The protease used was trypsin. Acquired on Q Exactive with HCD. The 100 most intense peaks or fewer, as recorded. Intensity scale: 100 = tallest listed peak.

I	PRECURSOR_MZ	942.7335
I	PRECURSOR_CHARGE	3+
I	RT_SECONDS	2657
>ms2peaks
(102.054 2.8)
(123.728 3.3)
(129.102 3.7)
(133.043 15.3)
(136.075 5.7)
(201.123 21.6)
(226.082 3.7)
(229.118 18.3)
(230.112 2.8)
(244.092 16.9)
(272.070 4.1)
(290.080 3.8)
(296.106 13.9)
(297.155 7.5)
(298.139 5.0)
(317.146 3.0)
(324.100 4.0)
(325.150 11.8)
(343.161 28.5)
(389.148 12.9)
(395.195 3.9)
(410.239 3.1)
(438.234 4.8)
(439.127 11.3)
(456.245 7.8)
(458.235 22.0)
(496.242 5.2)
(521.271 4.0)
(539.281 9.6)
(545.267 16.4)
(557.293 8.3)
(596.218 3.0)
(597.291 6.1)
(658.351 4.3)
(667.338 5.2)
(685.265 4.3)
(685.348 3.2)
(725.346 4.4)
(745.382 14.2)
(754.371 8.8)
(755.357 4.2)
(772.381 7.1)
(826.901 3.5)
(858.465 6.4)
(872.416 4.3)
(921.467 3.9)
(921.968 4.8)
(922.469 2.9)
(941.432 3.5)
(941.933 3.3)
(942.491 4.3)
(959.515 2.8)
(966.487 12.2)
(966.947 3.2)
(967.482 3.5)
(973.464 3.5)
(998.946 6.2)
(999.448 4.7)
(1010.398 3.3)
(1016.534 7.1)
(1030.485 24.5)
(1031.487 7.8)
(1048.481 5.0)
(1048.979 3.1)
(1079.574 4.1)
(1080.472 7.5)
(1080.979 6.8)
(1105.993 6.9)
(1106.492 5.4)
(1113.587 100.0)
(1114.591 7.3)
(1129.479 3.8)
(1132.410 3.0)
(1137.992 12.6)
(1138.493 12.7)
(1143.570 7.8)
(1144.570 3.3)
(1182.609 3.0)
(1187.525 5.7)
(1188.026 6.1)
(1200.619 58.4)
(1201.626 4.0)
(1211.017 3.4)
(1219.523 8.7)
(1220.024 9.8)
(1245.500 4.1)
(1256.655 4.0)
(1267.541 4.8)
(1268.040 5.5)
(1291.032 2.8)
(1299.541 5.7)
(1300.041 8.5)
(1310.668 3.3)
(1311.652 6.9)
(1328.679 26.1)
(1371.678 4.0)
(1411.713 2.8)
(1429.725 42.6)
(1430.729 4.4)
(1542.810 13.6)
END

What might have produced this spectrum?
VEC[Carbamidomethyl]YDYDNDGSHDLIGTFQTTM[Oxidation]TK
Estimated confidence: 0.99

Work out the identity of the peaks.
102.054 -> immonium E, 129.102 -> y1-H2O, 133.043 -> immonium C(cam), 136.075 -> immonium Y, 201.123 -> a2, 229.118 -> b2, 389.148 -> b3, 395.195 -> y3, 439.127 -> int C[Carbamidomethyl]YD, 496.242 -> y4, 597.291 -> y5, 725.346 -> y6, 826.901 -> y15^2, 872.416 -> y7, 966.487 -> y9-CH4SO, 966.947 -> y18-CH4SO^2, 967.482 -> y9-CH4SO+i, 973.464 -> y8, 998.946 -> y18^2, 999.448 -> y18^2+i, 1030.485 -> y9, 1031.487 -> y9+i, 1048.481 -> y19-CH4SO^2, 1048.979 -> y19-CH4SO^2+i, 1079.574 -> y10-CH4SO, 1080.472 -> y19^2, 1080.979 -> y19^2+i, 1105.993 -> y20-CH4SO^2, 1106.492 -> y20-CH4SO^2+i, 1129.479 -> y20-NH3^2, 1137.992 -> y20^2, 1138.493 -> y20^2+i, 1143.570 -> y10, 1144.570 -> y10+i, 1187.525 -> y21-CH4SO^2, 1188.026 -> y21-CH4SO^2+i, 1211.017 -> y21-NH3^2, 1219.523 -> y21^2, 1220.024 -> y21^2+i, 1256.655 -> y11, 1267.541 -> y22-CH4SO^2, 1268.040 -> y22-CH4SO^2+i, 1299.541 -> y22^2, 1300.041 -> y22^2+i, 1371.678 -> y12

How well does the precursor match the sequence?
The error is -0.3 ppm, given a calculated m/z of 942.7338.